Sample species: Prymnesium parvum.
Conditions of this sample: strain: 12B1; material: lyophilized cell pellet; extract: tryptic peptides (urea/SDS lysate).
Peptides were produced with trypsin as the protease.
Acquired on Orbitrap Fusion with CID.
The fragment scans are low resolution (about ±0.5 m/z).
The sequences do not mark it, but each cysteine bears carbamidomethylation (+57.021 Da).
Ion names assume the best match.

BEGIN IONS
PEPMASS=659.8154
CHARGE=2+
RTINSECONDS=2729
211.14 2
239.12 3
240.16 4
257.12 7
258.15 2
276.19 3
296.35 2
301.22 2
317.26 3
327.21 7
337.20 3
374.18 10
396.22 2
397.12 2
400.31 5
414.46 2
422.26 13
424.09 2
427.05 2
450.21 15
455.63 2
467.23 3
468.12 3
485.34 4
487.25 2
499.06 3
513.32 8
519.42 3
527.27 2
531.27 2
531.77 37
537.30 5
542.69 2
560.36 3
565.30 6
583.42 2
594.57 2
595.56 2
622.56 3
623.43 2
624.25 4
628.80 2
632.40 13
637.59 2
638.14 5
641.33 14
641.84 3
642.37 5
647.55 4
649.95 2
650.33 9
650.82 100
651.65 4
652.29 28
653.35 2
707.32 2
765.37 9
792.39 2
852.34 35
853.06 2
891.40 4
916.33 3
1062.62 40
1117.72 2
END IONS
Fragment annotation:
276.19  y2
565.30  y4
652.29  y5
765.37  y6
852.34  y7
1062.62  y9
531.77  y9 2+
257.12  b2
467.23  b4
374.18  y6-H2O 2+
239.12  b2-H2O
240.16  b2-NH3
337.20  b3-NH3
450.21  b4-NH3
537.30  b5-NH3
650.33  b6-NH3
650.82  p-H2O 2+
653.35  y5 isotope
What it could be:
* QQPISLSCEEK 99%
Chemical formula: C54H91N15O21S; Precursor mass error: -5.5 ppm; Backbone bonds with an ion: 6 of 10; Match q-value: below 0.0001; Protein: Coatomer subunit delta (AB1Y20_012025, A0AB34IPR6); Residues: 282-292; Observed mass: 1317.616 Da